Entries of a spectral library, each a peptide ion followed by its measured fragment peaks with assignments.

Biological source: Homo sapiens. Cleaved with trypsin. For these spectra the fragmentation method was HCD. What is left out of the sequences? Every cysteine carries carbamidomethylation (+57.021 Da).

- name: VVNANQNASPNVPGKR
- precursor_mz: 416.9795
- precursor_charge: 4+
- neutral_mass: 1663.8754
110.072 : 4%
129.054 : 7%
129.104 : 22%
136.077 : 6%
141.067 : 4%
143.119 : 4%
147.114 : 5%
158.094 : 12% = y1-NH3
171.151 : 34% = a2
173.130 : 12%
175.121 : 22% = y1
183.078 : 4%
185.094 : 5% = internal SP
186.089 : 18% = internal NA
186.125 : 5% = y5+++
199.059 : 16%
199.146 : 19% = b2
199.182 : 5%
201.125 : 5%
212.105 : 33% = internal PN
226.085 : 5%
229.150 : 5% = y4++
232.062 : 4%
239.164 : 6%
240.167 : 16%
258.152 : 4%
283.028 : 14%
283.178 : 6% = internal PGK
301.993 : 5%
309.977 : 4%
310.971 : 14%
311.175 : 13% = internal PNV
313.190 : 11% = b3
314.004 : 12%
344.005 : 6%
358.154 : 4%
367.194 : 4%
375.719 : 6% = y7-NH3++
384.232 : 79% = y7++
389.993 : 34%
395.551 : 4%
407.225 : 15%
427.749 : 27% = y8++
428.194 : 6% = internal NANQ
430.236 : 5%
440.268 : 6% = y4-NH3
445.736 : 5%
453.251 : 5%
457.293 : 100% = y4
463.267 : 14% = y9++
492.258 : 5%
504.279 : 7%
505.259 : 7%
511.772 : 4% = y10-NH3++
556.360 : 16% = y5
632.339 : 18% = y12-H2O++
633.332 : 7%
642.313 : 6%
646.353 : 4%
670.406 : 22% = y6
702.354 : 11%
733.385 : 26%
767.459 : 29% = y7
854.494 : 6% = y8
END
Match probability: 98%

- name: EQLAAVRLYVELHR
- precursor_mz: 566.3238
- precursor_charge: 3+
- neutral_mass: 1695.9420
110.072 : 4% = imm. H
120.081 : 3%
129.066 : 18%
136.076 : 7% = imm. Y
147.077 : 5%
157.133 : 1% = internal LA-CO
175.119 : 14% = y1
185.128 : 2% = internal LA
195.076 : 3%
197.128 : 1%
212.103 : 8%
223.071 : 4%
240.074 : 1%
240.098 : 36% = b2-H2O
241.081 : 3% = b2-NH3
258.109 : 14% = b2
268.651 : 1% = y4-H2O++
284.009 : 1%
308.161 : 3%
312.178 : 4% = y2
325.186 : 8%
336.155 : 2%
344.914 : 1%
353.182 : 24% = b3-H2O
371.193 : 1% = b3
398.251 : 3% = internal AAVR
407.192 : 1%
424.219 : 10% = b4-H2O
425.266 : 10% = y3
480.621 : 1% = y12+++
495.256 : 3% = b5-H2O
507.973 : 1%
511.334 : 2%
517.304 : 5%
520.994 : 1%
543.316 : 10% = y8++
554.305 : 12% = y4
554.971 : 1%
560.647 : 1% = p-NH3+++
592.849 : 27% = y9++
619.860 : 3% = y10-NH3++
628.368 : 72% = y10++
653.374 : 14% = y5
655.379 : 5% = y11-NH3++
655.870 : 1%
663.886 : 100% = y11++
711.914 : 3% = y12-NH3++
717.332 : 1%
720.429 : 96% = y12++
734.384 : 2%
750.424 : 4% = b7-H2O
775.943 : 7% = y13-NH3++
784.457 : 3% = y13++
816.442 : 6% = y6
817.434 : 2%
831.471 : 1%
847.486 : 1%
863.513 : 5% = b8-H2O
902.502 : 1%
929.527 : 6% = y7
1015.593 : 3%
1026.575 : 4% = b9-H2O
1129.663 : 1%
1265.750 : 3%
END
Match probability: 99%

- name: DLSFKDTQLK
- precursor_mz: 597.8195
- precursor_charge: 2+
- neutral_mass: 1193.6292
120.081 : 13% = imm. F
129.102 : 40% = y1-H2O
130.086 : 15% = y1-NH3
136.076 : 6%
138.091 : 2%
147.113 : 30% = y1
160.783 : 2%
183.112 : 6%
184.857 : 2%
186.087 : 4%
201.123 : 100% = a2
207.112 : 12%
211.107 : 3% = b2-H2O
226.117 : 4%
229.118 : 34% = b2
230.116 : 4%
242.187 : 3% = y2-H2O
243.108 : 3%
243.133 : 3%
244.165 : 4%
260.196 : 22% = y2
261.154 : 2%
270.144 : 2%
276.137 : 3%
276.170 : 4% = internal FK
285.154 : 6%
294.180 : 4%
298.139 : 22% = b3-H2O
316.148 : 16% = b3
327.129 : 3%
345.146 : 3%
366.716 : 5% = y6++
370.243 : 3% = y3-H2O
434.264 : 5%
434.319 : 9%
440.250 : 11% = y7++
445.210 : 3% = b4-H2O
471.286 : 3% = y4-H2O
472.630 : 3%
478.226 : 4% = internal SFKD
483.764 : 50% = y8++
489.303 : 35% = y4
531.303 : 4% = y9-H2O++
540.305 : 20% = y9++
541.301 : 5%
569.299 : 4%
576.425 : 3%
586.323 : 11% = y5-H2O
587.317 : 4%
589.312 : 5% = p-NH3++
604.329 : 30% = y5
706.337 : 6% = b6
714.399 : 3%
732.425 : 31% = y6
782.324 : 3%
803.408 : 5%
820.422 : 5%
824.417 : 4%
879.487 : 22% = y7
895.564 : 3%
911.521 : 5%
931.471 : 3%
949.506 : 4% = y8-NH3
966.519 : 30% = y8
END
Match probability: 99%